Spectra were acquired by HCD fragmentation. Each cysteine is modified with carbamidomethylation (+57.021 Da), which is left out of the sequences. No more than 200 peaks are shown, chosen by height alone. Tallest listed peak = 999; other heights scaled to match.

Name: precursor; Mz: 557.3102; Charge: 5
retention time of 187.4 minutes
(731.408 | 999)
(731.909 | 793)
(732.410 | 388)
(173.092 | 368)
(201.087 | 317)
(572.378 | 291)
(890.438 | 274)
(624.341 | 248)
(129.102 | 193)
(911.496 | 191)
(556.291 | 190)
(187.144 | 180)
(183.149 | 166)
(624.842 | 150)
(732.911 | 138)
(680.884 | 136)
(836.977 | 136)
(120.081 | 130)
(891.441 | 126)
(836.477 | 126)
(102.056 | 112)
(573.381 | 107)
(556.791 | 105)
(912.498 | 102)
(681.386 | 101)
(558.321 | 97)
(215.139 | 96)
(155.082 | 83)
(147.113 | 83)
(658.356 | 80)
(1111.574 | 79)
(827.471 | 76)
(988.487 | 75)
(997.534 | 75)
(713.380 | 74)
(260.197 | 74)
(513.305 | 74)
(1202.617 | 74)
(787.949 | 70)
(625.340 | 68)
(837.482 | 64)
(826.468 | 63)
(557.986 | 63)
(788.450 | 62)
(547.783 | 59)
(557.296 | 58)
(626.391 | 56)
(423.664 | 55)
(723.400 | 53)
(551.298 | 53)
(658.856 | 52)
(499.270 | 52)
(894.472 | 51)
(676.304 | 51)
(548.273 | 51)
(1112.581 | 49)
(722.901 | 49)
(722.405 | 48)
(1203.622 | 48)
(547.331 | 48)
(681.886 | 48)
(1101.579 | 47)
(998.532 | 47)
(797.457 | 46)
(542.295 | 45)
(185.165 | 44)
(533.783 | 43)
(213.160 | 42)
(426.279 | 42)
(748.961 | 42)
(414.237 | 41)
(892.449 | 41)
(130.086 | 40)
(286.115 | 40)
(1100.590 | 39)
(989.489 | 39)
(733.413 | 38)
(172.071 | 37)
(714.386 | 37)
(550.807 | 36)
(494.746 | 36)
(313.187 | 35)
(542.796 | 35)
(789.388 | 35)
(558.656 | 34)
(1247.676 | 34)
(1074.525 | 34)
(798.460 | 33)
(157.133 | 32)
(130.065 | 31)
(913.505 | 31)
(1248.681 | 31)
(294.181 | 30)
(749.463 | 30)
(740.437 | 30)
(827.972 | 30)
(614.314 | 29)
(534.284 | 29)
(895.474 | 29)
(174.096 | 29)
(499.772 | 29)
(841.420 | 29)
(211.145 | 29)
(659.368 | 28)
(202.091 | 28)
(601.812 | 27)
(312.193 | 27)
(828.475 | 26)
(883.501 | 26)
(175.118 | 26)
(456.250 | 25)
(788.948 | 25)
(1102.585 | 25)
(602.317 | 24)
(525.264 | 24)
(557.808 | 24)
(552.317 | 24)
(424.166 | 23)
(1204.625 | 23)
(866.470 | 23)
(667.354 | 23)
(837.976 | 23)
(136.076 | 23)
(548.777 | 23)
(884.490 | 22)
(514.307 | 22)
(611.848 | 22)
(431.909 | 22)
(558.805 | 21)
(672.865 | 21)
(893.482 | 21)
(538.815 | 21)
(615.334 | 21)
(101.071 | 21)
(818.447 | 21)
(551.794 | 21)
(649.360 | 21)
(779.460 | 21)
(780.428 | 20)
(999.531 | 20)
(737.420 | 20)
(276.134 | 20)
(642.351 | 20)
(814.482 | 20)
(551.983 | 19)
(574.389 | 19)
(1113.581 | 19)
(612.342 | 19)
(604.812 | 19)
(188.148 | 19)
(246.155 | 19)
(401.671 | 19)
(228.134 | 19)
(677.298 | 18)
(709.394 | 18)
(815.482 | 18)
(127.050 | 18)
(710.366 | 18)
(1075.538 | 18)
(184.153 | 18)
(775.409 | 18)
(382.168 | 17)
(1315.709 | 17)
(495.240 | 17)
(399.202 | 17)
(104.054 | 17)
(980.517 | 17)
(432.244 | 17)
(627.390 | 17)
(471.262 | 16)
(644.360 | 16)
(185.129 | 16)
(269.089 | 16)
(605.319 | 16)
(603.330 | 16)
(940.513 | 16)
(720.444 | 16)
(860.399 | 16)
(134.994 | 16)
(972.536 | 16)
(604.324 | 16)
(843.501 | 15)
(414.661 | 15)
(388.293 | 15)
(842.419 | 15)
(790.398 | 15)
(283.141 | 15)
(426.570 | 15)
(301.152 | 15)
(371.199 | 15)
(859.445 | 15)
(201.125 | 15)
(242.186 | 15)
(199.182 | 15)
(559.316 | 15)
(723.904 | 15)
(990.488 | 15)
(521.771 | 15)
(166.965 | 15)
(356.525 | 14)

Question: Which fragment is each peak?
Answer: imm Q at 101.071 | imm E at 102.056 | imm F at 120.081 | y1-H2O at 129.102 | y1-NH3 at 130.086 | y1 at 147.113 | NG internal at 172.071 | a2 at 173.092 | a2 iso1 at 174.096 | PI-CO internal at 183.149 | PI-CO internal iso1 at 184.153 | LV-CO internal at 185.165 | IT-CO internal at 187.144 | IT-CO internal iso1 at 188.148 | b2 at 201.087 | b2 iso1 at 202.091 | PI internal at 211.145 | LV internal at 213.160 | IT internal at 215.139 | IN internal at 228.134 | y2-H2O at 242.186 | y2 at 260.197 | FQ internal at 276.134 | NGN internal at 286.115 | PIT-H2O internal at 294.181 | N[Deamidated]GK internal at 301.152 | PIT internal at 312.193 | PSK internal at 313.187 | y3 at 388.293 | INGN internal at 399.202 | N[Deamidated]GKL internal at 414.237 | b10 2+ at 499.270 | b10 2+ iso1 at 499.772 | y9-NH3 2+ at 542.295 | y9-NH3 2+ iso1 at 542.796 | b11-NH3 2+ at 547.783 | y9 2+ at 550.807 | y5 at 572.378 | y5 iso1 at 573.381 | y5 iso2 at 574.389 | b12 2+ at 604.812 | b12 2+ iso1 at 605.319 | b6 at 614.314 | y10-H2O 2+ at 615.334 | y10 2+ at 624.341 | y10 2+ iso1 at 624.842 | y10 2+ iso2 at 625.340 | y11 2+ at 680.884 | y11 2+ iso1 at 681.386 | y11 2+ iso2 at 681.886 | b7 at 713.380 | b7 iso1 at 714.386 | y12-H2O 2+ at 722.405 | y12-NH3 2+ at 722.901 | y12-NH3 2+ iso1 at 723.400 | y12-NH3 2+ iso2 at 723.904 | y12 2+ at 731.408 | y12 2+ iso1 at 731.909 | y12 2+ iso2 at 732.410 | y12 2+ iso3 at 732.911 | y13 2+ at 787.949 | y13 2+ iso1 at 788.450 | y13 2+ iso2 at 788.948 | b8 at 826.468 | y14-H2O 2+ at 827.471 | y14-H2O 2+ iso1 at 827.972 | y14-H2O 2+ iso2 at 828.475 | y14 2+ at 836.477 | y14 2+ iso1 at 836.977 | y14 2+ iso2 at 837.482 | y7 at 843.501 | y15-H2O 2+ at 884.490 | b9 at 940.513 | b10 at 997.534 | b10 iso1 at 998.532 | b10 iso2 at 999.531 | b11 at 1111.574 | b11 iso1 at 1112.581 | b11 iso2 at 1113.581 | y10 at 1247.676 | y10 iso1 at 1248.681

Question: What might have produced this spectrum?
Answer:
1) AEN[Deamidated]GKLVINGNPITIFQERDPSKIK, 0.99

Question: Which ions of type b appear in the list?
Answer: b2, b6, b7, b8, b9, b10, b11 and b12.

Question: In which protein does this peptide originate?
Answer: Glyceraldehyde-3-phosphate dehydrogenase (GAPDH, P04406), residues 62 to 86.